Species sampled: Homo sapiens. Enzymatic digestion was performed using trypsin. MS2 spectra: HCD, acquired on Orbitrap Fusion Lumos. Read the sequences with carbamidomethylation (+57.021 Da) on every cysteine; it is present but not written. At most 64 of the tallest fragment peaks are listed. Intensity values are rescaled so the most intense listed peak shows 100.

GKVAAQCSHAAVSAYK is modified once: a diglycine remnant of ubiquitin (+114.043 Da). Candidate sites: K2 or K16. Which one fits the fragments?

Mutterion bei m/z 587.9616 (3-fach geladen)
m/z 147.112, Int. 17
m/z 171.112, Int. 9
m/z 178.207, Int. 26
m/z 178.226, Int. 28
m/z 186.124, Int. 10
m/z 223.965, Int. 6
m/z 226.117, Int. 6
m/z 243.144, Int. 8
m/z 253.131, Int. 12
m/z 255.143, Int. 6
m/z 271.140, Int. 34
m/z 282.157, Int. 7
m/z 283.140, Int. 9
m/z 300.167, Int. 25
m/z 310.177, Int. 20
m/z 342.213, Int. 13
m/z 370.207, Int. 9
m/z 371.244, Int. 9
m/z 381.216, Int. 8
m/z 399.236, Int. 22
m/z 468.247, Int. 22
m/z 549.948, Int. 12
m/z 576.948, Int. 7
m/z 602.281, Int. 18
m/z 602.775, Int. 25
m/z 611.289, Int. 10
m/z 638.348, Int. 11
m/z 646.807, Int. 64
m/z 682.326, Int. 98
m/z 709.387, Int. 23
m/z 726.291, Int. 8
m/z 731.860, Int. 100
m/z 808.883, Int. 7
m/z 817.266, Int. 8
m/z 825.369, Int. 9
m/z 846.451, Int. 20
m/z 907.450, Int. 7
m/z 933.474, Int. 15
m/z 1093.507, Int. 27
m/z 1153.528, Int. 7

It is K2, and not K16, that fits y12++ at 646.807, y13++ at 682.326 and y14++ at 731.860. The answer is K2, corresponding to GK(+114.04)VAAQCSHAAVSAYK.

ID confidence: 99%
Ions assigned: {"y1": 147.112, "internal VA": 171.112, "internal AAQ": 271.140, "b2-H2O": 282.157, "b2-NH3": 283.140, "b2": 300.167, "y2": 310.177, "internal K(+114.04)V": 342.213, "internal VAAQ": 370.207, "a3": 371.244, "y3": 381.216, "b3": 399.236, "y4": 468.247, "y11-H2O++": 602.281, "y11-NH3++": 602.775, "y11++": 611.289, "y6": 638.348, "y12++": 646.807, "y13++": 682.326, "y7": 709.387, "y14++": 731.860, "y8": 846.451, "y9": 933.474, "y10": 1093.507}